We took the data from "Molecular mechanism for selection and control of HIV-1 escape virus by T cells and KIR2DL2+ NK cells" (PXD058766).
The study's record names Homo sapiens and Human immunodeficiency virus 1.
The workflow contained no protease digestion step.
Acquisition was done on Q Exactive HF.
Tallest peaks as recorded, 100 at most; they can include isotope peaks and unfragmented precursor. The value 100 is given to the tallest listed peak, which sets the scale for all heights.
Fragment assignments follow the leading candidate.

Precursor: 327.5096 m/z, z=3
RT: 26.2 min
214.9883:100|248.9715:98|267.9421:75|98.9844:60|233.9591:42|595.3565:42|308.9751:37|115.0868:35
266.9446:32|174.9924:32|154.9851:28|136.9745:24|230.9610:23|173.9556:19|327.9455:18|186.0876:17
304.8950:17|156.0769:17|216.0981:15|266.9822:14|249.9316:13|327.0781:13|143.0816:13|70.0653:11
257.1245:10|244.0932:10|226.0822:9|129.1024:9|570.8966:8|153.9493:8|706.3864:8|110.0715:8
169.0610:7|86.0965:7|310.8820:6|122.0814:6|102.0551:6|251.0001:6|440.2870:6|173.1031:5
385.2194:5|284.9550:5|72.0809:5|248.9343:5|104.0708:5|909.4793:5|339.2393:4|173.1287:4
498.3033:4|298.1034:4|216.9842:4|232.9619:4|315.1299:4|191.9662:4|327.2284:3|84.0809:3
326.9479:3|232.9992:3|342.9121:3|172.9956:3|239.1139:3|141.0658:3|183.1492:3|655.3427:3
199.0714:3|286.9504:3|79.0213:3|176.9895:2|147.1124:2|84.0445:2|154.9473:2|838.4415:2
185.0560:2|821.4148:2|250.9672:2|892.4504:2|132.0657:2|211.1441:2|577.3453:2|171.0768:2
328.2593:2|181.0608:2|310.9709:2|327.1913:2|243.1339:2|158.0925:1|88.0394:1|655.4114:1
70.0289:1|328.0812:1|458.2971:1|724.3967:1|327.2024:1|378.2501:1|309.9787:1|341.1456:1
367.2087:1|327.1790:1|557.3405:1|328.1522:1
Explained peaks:
y1 +H 156.0769
y3 +KT 385.2194
y4 +L 498.3033
y5 +P 595.3565
y7 +NE 838.4415
y8 +A 909.4793
b2 +AA 143.0816
b3 +N 257.1245
b7 724.3967
y3-H2O 367.2087
y5-H2O 577.3453
y7-NH3 821.4148
y8-NH3 892.4504
b3-H2O 239.1139
b7-H2O 706.3864
a2 115.0868
imm P 70.0653
imm E-H2O 84.0445
imm K-NH3 84.0809
imm L/I 86.0965
imm E 102.0551
imm H 110.0715
Top candidate: AANEPLKTH, 99%
Mods: none
Calculated mass: 979.5087 Da
Explained intensity: 18%
Backbone bonds with an ion: 8 of 8
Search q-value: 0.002
Protein's organism: Homo sapiens
Order taken from the database: none